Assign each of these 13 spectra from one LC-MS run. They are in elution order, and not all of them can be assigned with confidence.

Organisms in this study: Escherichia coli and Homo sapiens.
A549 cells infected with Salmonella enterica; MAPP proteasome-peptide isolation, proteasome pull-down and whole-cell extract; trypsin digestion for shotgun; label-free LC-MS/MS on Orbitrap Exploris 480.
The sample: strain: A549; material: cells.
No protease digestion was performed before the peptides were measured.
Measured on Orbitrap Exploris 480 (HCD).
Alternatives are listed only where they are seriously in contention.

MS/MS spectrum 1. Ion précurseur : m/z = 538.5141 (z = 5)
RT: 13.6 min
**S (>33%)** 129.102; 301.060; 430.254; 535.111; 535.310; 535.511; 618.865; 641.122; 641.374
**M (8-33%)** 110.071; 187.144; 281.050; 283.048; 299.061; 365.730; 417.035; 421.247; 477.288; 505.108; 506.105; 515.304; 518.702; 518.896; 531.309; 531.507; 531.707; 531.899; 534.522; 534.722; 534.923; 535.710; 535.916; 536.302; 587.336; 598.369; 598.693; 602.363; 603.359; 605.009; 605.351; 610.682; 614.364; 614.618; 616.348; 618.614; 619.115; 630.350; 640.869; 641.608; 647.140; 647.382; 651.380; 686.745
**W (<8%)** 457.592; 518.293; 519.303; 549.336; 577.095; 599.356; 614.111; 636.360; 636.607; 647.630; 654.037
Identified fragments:
602.363 y5
365.730 y6²⁺
430.254 y7²⁺
587.336 y10²⁺
651.380 y11²⁺
477.288 y12³⁺
598.369 y15³⁺
686.745 y17³⁺
630.350 b11²⁺
610.682 b16³⁺
421.247 y7-H2O²⁺
535.111 parent-NH3⁵⁺
110.071 immonium H
535.310 parent-NH3⁵⁺+i
535.511 parent-NH3⁵⁺+2i
535.710 parent-NH3⁵⁺+3i
Peptide call: KGSWATHKLLHKKAKDEKAKREV (prob. 90%)
Bond coverage: 8 of 22
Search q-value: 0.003

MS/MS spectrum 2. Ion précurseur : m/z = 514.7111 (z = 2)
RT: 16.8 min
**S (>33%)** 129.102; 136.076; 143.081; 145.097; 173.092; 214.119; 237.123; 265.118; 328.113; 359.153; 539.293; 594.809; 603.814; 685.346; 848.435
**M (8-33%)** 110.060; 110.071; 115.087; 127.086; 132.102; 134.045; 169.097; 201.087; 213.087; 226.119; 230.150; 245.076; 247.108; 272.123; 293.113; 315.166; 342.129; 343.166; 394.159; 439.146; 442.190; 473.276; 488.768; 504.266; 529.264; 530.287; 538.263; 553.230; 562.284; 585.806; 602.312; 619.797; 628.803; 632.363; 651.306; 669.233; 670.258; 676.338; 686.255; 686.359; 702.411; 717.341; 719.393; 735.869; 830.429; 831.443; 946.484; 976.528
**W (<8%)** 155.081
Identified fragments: none made
Peptide call: unknown
Seems to contain ions of: ATYETKESKKEDL/3 at m/z 514.59, with y1 132.102, b2 173.092, y4 504.266, y5 632.363, y6 719.393, y7 848.435, y8 976.528

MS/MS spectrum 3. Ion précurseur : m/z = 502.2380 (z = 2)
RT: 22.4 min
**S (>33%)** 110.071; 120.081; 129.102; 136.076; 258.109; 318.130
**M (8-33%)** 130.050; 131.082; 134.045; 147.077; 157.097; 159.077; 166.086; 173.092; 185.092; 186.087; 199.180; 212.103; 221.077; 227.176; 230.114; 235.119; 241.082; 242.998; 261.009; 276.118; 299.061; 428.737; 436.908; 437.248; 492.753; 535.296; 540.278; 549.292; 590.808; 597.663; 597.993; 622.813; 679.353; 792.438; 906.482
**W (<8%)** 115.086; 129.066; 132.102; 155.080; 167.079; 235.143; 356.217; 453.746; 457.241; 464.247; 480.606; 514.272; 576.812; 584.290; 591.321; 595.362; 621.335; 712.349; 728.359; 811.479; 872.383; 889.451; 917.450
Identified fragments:
134.045 y1
221.077 y2
318.130 y3
159.077 b2
457.241 b5
540.278 b6-H2O
131.082 a2
Peptide call: SALGQTQPSD (prob. 90%)
Bond coverage: 5 of 9
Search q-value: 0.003

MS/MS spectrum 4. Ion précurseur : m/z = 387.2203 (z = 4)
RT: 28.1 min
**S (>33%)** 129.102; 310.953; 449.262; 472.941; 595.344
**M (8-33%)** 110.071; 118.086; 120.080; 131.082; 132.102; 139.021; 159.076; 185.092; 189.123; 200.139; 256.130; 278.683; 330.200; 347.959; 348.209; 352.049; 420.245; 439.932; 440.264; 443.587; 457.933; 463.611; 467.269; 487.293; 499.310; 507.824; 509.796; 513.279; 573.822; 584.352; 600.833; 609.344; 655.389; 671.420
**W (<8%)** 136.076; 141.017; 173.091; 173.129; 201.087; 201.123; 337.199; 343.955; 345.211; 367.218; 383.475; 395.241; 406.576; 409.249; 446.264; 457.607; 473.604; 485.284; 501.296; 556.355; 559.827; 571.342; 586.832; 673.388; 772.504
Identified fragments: none made
Peptide call: no confident match

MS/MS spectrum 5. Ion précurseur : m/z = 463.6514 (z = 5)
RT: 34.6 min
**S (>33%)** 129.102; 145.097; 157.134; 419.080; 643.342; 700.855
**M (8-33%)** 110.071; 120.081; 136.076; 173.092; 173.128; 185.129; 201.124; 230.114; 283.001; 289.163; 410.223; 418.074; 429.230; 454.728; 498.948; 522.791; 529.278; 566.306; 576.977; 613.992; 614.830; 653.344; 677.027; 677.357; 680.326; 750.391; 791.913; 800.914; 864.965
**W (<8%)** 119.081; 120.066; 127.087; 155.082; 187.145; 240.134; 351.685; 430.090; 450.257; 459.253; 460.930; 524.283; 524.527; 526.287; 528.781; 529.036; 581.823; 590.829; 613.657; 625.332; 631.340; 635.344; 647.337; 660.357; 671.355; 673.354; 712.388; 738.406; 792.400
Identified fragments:
289.163 y3
522.791 y9²⁺
566.306 y10²⁺
614.830 y11²⁺
410.223 y11³⁺
643.342 y12²⁺
429.230 y12³⁺
700.855 y13²⁺
750.391 y14²⁺
800.914 y15²⁺
864.965 y16²⁺
576.977 y16³⁺
653.344 y18³⁺
677.027 y19³⁺
185.129 b2
791.913 y15-H2O²⁺
792.400 y15-NH3²⁺
157.134 a2
127.087 int. GP-CO
145.097 int. TA-CO
155.082 int. GP
173.092 int. TA
173.128 int. TV-CO
201.124 int. TV
230.114 int. TQ
677.357 y19³⁺+i
Peptide call: AITATQKTVDGPSGKLWRDGRG (prob. 99%)
Bond coverage: 12 of 21
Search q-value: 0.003

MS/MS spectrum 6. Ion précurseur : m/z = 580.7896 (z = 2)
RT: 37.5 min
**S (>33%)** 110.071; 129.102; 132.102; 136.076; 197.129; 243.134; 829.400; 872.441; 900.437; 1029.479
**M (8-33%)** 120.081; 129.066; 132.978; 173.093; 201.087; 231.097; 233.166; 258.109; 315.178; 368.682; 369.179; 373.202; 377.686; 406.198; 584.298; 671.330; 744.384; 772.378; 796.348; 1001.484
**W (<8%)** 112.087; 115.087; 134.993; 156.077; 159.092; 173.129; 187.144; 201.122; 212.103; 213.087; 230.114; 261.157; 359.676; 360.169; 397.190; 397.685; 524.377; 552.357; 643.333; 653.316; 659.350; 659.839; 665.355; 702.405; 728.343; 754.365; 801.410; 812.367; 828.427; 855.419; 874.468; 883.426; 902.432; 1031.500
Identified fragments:
132.102 y1
373.202 b3
584.298 b5
671.330 b6
772.378 b7
829.400 b8
900.437 b9
1029.479 b10
243.134 y2-H2O
653.316 b6-H2O
754.365 b7-H2O
377.686 b7-H2O²⁺
812.367 b8-NH3
406.198 b8-H2O²⁺
643.333 a6
744.384 a7
801.410 a8
872.441 a9
1001.484 a10
129.066 int. GA
173.093 int. AE-CO
201.087 int. AE
212.103 int. PN
230.114 int. TGA
258.109 int. GAE
112.087 immonium R-NH3
Peptide call: RLCPNSTGAEI (prob. 98%)
Bond coverage: 7 of 10
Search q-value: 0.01

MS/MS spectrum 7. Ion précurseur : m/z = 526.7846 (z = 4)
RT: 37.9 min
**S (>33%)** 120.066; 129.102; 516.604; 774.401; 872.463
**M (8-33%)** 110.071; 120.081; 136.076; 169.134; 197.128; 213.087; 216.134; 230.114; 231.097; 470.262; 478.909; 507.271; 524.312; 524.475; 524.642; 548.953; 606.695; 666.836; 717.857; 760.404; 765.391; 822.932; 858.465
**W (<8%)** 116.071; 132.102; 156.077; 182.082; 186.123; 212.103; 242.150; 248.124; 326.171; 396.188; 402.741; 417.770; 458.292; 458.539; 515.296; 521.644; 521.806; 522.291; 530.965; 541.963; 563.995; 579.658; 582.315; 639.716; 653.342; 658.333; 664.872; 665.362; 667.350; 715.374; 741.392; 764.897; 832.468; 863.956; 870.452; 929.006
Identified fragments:
120.066 y1
248.124 y2
216.134 b2
515.296 b5
765.391 b7
717.857 b13²⁺
478.909 b13³⁺
774.401 b14²⁺
516.604 b14³⁺
822.932 b15²⁺
548.953 b15³⁺
872.463 b16²⁺
929.006 b17²⁺
230.114 y2-H2O
231.097 y2-NH3
863.956 b16-NH3²⁺
169.134 int. PV-CO
186.123 int. KG
197.128 int. PV
242.150 int. QI
136.076 immonium Y
Peptide call: SKGNKYSAQGERQIPVLQT (prob. 95%)
Bond coverage: 9 of 18
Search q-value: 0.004

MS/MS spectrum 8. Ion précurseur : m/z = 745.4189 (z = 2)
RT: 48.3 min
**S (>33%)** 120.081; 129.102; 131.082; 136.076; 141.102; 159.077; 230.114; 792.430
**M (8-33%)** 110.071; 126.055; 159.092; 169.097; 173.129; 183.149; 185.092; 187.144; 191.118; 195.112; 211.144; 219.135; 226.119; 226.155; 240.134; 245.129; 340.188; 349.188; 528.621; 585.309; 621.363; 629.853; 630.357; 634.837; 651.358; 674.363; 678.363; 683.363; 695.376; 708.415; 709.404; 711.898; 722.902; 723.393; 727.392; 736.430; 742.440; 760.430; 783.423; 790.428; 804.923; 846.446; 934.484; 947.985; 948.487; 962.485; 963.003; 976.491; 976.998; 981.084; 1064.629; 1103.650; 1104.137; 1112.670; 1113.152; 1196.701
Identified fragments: none made
Peptide call: none found

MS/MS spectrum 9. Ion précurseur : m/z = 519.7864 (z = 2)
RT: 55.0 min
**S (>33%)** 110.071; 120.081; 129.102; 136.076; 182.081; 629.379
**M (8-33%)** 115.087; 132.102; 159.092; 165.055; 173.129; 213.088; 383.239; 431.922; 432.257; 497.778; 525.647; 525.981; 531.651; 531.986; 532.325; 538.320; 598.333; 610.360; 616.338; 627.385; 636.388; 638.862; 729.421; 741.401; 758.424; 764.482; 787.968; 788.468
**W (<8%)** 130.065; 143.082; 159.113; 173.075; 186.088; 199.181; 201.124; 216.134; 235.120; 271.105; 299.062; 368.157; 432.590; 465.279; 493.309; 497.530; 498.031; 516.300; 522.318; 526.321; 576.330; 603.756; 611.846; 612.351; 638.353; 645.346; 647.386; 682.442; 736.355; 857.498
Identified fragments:
182.081 y1
216.134 b2
627.385 b6
758.424 b7
857.498 b8
610.360 b6-NH3
741.401 b7-NH3
136.076 immonium Y
Peptide call: SKLLANMVY (prob. 70%)

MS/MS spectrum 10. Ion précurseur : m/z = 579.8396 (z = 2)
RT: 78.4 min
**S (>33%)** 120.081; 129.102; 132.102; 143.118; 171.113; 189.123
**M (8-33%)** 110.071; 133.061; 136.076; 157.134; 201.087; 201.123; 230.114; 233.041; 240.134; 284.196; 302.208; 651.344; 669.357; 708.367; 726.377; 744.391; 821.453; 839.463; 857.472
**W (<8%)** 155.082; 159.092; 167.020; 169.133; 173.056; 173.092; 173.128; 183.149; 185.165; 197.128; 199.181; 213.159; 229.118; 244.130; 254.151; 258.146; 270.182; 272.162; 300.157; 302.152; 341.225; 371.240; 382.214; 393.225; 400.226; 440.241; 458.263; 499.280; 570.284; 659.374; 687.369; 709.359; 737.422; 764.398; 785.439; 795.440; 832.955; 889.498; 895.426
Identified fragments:
132.102 y1
189.123 y2
302.208 y3
171.113 b2
272.162 b3
400.226 b4
687.369 b7
744.391 b8
857.472 b9
284.196 y3-H2O
254.151 b3-H2O
382.214 b4-H2O
570.284 b6-H2O
669.357 b7-H2O
726.377 b8-H2O
839.463 b9-H2O
143.118 a2
659.374 a7
173.128 int. TV-CO
201.123 int. TV
230.114 int. TQ
240.134 int. TVG-H2O
258.146 int. TVG
270.182 int. VGI
Peptide call: GLTQSTVGIIGL (prob. 99%)
Bond coverage: 8 of 11
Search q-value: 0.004

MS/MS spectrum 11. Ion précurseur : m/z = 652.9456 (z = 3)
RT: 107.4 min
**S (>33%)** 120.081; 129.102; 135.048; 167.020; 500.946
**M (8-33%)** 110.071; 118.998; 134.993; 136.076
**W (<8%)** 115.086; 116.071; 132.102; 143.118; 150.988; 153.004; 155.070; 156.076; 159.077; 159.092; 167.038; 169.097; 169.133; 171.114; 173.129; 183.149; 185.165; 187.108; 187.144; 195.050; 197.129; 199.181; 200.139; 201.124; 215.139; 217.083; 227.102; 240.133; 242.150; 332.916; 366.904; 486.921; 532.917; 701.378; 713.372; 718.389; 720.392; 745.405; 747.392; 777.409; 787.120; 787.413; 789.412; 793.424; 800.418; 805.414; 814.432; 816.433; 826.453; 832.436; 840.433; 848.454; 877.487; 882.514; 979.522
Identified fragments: none made
Peptide call: unknown

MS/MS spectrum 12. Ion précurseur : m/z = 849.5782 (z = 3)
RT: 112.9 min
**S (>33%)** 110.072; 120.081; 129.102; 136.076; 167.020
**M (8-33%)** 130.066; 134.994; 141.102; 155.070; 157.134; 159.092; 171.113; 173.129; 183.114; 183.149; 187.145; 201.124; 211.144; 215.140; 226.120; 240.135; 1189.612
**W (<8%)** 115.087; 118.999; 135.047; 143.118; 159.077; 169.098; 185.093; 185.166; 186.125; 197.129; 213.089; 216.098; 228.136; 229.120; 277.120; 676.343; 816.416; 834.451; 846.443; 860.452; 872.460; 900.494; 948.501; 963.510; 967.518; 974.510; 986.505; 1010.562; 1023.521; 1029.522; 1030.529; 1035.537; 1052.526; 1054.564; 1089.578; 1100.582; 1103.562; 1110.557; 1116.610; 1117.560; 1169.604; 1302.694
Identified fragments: none made
Peptide call: unidentified

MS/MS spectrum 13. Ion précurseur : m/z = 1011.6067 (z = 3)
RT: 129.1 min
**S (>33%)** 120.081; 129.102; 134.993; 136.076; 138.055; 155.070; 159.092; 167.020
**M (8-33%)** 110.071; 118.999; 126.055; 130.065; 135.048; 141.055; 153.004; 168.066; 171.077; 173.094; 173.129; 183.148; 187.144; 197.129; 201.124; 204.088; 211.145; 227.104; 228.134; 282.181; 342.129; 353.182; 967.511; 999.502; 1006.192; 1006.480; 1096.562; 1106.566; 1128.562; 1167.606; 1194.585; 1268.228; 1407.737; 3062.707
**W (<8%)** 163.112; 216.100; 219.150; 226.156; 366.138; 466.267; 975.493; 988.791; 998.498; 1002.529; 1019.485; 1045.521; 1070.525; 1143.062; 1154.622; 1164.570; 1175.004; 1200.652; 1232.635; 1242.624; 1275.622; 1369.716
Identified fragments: none made
Peptide call: none found